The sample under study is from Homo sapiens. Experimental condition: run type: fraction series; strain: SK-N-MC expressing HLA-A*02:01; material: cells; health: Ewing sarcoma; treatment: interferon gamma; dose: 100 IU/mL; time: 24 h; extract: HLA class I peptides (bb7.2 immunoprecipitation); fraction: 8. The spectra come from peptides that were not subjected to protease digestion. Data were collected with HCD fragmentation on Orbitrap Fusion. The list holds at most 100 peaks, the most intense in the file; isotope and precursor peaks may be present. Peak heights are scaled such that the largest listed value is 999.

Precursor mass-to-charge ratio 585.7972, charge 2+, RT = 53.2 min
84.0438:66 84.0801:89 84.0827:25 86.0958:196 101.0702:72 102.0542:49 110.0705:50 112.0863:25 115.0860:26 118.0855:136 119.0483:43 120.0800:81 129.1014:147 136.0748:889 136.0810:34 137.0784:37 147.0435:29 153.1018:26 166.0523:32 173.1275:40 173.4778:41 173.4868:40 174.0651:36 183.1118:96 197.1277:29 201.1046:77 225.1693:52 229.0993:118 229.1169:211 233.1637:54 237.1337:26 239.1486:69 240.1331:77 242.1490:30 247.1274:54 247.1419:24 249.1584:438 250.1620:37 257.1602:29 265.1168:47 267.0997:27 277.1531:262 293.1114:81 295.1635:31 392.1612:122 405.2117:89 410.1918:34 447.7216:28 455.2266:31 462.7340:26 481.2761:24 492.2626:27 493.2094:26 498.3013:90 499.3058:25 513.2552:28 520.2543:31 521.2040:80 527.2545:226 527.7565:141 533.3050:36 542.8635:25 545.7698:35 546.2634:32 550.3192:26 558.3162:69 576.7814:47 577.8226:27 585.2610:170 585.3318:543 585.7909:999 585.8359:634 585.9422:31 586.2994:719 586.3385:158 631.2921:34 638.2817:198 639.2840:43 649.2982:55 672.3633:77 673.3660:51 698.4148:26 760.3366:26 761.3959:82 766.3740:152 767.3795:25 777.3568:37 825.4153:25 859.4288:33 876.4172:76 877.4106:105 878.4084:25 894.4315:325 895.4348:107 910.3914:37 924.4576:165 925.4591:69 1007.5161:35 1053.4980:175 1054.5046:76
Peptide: YLQKPMYEV
P(correct): 0.99
Mods: none; Chemical formula: C55H83N11O15S; Calculated mass: 1169.5791 Da; Intensity explained: 60%; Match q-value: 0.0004; Protein: Mast/stem cell growth factor receptor Kit (KIT, P10721); Position in protein: 547-555; Species: Homo sapiens; Order not shown by the fragments: P5-M6
Assigned peaks: p 2+ 585.79 | imm(Y) 136.07 | a2 249.16 | y7 894.43 | b2 277.15 | b8 2+ 527.25 | y2-H2O 229.12 | y5 638.28 | imm(L/I) 86.10 | b8 1053.50 | b7 924.46 | y6 766.37 | b8 2+ M+1 527.76 | y1 118.09 | internal PMY 392.16 | internal PM 229.10 | y7 M+1 895.43 | y7-NH3 877.41 | imm(K-NH3) 84.08 | b3 405.21 | b6 761.40 | internal YE 293.11 | internal PMYE 521.20 | internal PM-CO 201.10 | y7-H2O 876.42 | b8 M+1 1054.50 | imm(Q) 101.07 | b7 M+1 925.46 | imm(E-H2O) 84.04 | y2 247.13 | imm(E) 102.05 | p-H2O 2+ 576.78 | internal YE-CO 265.12 | y5 M+1 639.28 | imm(Y) M+1 137.08 | a2 M+1 250.16 | b4 533.31 | y8 1007.52 | y3 410.19 | internal KPMY 520.25 | internal LQ 242.15 | internal QK 257.16 | y7 2+ 447.72 | b7 2+ 462.73 | y7-NH3 M+1 878.41 | y6 M+1 767.38
Likely also present: RLLDSLPREA, charge 2, m/z 585.34; its peaks: b4 498.30 | b5 585.33 | y6 672.36 | b6 698.41